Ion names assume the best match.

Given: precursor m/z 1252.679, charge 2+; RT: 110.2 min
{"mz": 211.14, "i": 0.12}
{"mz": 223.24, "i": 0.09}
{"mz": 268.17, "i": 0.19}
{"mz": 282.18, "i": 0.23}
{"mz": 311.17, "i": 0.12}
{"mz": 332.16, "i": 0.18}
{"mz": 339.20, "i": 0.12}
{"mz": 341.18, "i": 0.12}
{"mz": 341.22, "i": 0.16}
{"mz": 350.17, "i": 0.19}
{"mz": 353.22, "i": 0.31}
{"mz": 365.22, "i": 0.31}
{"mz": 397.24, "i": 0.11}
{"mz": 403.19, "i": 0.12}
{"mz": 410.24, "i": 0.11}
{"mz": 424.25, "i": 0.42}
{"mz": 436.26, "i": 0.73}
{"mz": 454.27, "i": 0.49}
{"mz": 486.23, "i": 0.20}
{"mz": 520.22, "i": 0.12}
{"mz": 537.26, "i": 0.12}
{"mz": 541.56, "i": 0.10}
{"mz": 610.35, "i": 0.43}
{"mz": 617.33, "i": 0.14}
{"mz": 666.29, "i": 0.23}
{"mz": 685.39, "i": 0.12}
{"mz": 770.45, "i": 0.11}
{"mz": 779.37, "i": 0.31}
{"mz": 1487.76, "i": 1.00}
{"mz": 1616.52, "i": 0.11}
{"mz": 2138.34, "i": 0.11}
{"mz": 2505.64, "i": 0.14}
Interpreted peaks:
m/z 282.18: int PIA
m/z 332.16: b3-H2O
m/z 341.22: int AVGL
m/z 350.17: b3
m/z 353.22: int PIAA
m/z 424.25: int PIAAA
m/z 520.22: y4-NH3
m/z 537.26: y4
m/z 617.33: b6-H2O
m/z 666.29: y5
m/z 779.37: y6
m/z 1487.76: y14
Leading candidate: YSVLTAVGLLPIAAAGLDIEQMMK
Posterior probability: 0.60
Measured neutral mass: 2503.343 Da

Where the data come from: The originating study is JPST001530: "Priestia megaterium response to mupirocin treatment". Species: Priestia megaterium NBRC 15308 = ATCC 14581. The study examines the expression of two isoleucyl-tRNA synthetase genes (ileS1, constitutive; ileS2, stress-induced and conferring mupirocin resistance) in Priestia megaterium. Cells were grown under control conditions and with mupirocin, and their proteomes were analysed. Conditions of this sample: strain: NBRC 15308 (ATCC 14581). Protease used: trypsin. Instrument of acquisition: Q Exactive.